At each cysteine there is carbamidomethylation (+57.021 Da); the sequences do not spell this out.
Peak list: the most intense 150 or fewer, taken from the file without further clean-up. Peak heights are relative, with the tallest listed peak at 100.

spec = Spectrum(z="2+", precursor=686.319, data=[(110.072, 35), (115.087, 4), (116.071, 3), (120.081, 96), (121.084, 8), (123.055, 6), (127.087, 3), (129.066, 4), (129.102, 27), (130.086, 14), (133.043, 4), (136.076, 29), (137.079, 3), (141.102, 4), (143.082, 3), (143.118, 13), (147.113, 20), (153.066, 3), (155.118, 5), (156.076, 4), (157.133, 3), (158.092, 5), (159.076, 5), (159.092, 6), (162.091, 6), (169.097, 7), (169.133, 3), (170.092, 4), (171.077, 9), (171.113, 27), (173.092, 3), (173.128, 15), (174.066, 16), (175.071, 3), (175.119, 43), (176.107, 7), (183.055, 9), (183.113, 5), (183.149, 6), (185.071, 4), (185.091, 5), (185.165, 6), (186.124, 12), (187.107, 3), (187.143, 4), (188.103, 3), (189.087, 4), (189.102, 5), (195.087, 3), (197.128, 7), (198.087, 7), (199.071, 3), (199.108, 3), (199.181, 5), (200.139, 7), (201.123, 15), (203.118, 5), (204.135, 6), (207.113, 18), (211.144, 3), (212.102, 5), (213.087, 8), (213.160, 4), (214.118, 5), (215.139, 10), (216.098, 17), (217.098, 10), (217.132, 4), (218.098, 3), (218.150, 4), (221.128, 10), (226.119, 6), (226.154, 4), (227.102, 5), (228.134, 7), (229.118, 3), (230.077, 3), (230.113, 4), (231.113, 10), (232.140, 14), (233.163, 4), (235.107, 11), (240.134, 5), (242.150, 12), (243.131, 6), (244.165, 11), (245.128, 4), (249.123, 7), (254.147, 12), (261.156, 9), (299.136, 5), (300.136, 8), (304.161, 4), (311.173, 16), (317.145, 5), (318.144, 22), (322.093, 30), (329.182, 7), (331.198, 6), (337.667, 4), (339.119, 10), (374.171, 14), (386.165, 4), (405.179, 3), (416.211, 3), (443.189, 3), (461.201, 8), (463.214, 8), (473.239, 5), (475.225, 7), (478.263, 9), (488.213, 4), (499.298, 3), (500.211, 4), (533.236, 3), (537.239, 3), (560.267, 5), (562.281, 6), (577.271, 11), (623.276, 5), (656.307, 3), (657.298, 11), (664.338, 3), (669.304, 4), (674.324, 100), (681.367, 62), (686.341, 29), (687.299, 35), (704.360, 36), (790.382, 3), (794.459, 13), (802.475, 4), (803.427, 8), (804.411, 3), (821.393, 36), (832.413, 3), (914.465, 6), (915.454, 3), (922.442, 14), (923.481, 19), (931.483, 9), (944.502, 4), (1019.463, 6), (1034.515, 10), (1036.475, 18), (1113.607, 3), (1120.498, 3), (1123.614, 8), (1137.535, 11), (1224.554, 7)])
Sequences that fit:
* FSTNTFPSWER: 0.99
Formula: C63H86N16O19; Share of listed intensity explained: 31%; Bonds covered: 9 of 10; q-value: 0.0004; Measured neutral mass: 1370.623 Da; Residues the ladder does not order: S8-W9
Peaks accounted for: imm F 120.081 | imm F iso1 121.084 | y(1)-NH3 158.092 | imm W 159.092 | y(1) 175.119 | a(2) 207.113 | b(2)-H2O 217.098 | b(2) 235.107 | int TNT-H2O 299.136 | y(2) 304.161 | int TNT 317.145 | b(3)-H2O 318.144 | y(5)++ 337.667 | int PSWE 500.211 | b(5)-H2O 533.236 | y(9)-H2O++ 560.267 | y(4) 577.271 | y(5)-H2O 656.307 | y(5)-NH3 657.298 | y(5) 674.324 | y(6) 821.393 | y(7) 922.442 | y(8)-NH3 1019.463 | y(8) 1036.475 | y(9)-NH3 1120.498 | y(9) 1137.535 | y(10) 1224.554

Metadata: Organisms in this study: Spodoptera frugiperda and Trichoplusia ni. Recorded for this sample: strain: Sf21; material: cells; extract: tryptic peptides, high pH reversed-phase prefractionated; method: MaxQuant Andromeda peak list, HCD FTMS. Protease: trypsin. Charge deconvolution was applied to those fragments whose charge was readable.